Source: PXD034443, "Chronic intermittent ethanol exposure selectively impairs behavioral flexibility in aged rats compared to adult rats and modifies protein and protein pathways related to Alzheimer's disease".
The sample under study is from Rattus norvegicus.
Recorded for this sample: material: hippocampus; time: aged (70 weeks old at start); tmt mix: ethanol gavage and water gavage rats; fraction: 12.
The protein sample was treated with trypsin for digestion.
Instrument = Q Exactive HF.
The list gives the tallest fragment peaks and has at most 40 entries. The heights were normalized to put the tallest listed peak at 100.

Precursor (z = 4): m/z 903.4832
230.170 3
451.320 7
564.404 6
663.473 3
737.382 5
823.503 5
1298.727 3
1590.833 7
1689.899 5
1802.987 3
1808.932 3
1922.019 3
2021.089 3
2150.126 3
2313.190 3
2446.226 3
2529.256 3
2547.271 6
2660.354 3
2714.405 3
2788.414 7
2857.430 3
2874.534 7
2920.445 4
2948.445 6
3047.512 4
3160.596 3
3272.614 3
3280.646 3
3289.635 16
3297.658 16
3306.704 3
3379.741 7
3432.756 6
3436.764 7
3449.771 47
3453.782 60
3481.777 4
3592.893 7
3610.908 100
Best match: not identified
Neutral mass: 3609.904 Da